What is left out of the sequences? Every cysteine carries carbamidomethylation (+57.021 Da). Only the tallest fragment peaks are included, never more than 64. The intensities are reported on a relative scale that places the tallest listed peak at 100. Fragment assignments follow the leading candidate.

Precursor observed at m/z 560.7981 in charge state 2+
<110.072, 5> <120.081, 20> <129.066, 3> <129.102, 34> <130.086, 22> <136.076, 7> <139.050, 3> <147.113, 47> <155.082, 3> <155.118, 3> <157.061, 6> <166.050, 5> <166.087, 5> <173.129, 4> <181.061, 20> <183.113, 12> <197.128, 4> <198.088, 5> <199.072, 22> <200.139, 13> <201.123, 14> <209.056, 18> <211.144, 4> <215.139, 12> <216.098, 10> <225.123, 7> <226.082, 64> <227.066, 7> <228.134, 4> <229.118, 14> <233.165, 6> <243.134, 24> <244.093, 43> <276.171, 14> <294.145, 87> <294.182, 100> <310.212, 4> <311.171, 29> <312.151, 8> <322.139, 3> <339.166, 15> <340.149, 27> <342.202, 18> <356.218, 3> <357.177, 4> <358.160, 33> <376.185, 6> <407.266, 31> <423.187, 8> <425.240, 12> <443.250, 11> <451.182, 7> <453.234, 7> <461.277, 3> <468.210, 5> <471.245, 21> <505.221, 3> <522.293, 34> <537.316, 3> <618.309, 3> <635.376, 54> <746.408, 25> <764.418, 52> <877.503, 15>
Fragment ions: y1 +K (147.11), y2 +F (294.18), y3 +I (407.27), y4 +D (522.29), y5 +L (635.38), y6 +E (764.42), y7 +I (877.50), b2 +EN (244.09), b3 +I (357.18), y1-H2O (129.10), y1-NH3 (130.09), y2-H2O (276.17), y6-H2O (746.41), b2-H2O (226.08), b2-NH3 (227.07), b3-H2O (339.17), b3-NH3 (340.15), b4-H2O (468.21), a2 (216.10), internal NI-CO (200.14), internal LD-CO (201.12), internal IE-CO (215.14), internal IE-H2O (225.12), internal NI (228.13), internal LD (229.12), internal IE (243.13), internal LDI (342.20), internal IEL (356.22), internal ELD (358.16), internal DIF (376.19), internal IELD (471.25), imm F (120.08)
Peptide call: ENIELDIFK (prob. 0.99)
Chemical formula: C51H81N11O17 | Theoretical neutral mass: 1119.5812 Da | Mass error: +0.4 ppm | Intensity explained: 71% | Bond coverage: 7 of 8 | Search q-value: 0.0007 | Order not fixed by the main ion series: E1-N2

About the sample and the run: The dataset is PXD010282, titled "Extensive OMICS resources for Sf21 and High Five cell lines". Species in the dataset: Spodoptera frugiperda and Trichoplusia ni. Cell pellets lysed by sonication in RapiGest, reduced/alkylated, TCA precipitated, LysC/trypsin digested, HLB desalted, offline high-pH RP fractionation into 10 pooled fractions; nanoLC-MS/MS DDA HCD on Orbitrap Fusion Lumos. For digestion, trypsin was used. Charge deconvolution was applied to those fragments whose charge was readable.